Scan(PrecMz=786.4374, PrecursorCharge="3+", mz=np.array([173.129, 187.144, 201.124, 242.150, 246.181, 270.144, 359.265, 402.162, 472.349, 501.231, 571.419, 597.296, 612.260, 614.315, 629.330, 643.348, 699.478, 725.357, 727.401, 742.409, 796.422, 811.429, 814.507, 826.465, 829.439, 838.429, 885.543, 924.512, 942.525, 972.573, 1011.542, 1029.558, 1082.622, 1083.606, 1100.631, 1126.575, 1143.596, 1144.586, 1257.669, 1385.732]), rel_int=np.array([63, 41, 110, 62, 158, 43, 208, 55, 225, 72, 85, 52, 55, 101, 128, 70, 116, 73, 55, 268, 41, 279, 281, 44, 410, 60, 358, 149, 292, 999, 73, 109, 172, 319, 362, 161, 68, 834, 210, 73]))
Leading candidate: KVGNTELSISN[Deamidated]LQSADQVLLVK (almost certain, 98%)
Modifications: deamidation on N11; Precursor error: +2.3 ppm; Taxon: Flavobacterium johnsoniae; Residues the ladder does not order: K1-E6, V21-K22
Peak identities:
246.181 → y2
359.265 → y3
472.349 → y4
571.419 → y5
699.478 → y6
814.507 → y7
885.543 → y8
972.573 → y9
1100.631 → y10
629.330 → b6
742.409 → b7
829.439 → b8
942.525 → b9
1029.558 → b10
1144.586 → b11
1257.669 → b12
1385.732 → b13
1082.622 → y10-H2O
1083.606 → y10-NH3
811.429 → b8-H2O
924.512 → b9-H2O
1011.542 → b10-H2O
1126.575 → b11-H2O
173.129 → internal-LS-CO
201.124 → internal-LS
242.150 → internal-LQ
402.162 → internal-GNTE

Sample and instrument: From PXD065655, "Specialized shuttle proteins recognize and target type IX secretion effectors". organism=Flavobacterium johnsoniae. Sample conditions: strain: CJ1827 (streptomycin-resistant derivative of ATCC 17061); material: cell lysate; medium: Casitone Yeast Extract (CYE); extract: anti-GFP co-immunoprecipitation after DSSO cross-linking. Digestion protease: trypsin. Run on Q Exactive Plus. The software merged each recognised isotope cluster into one peak at charge 1.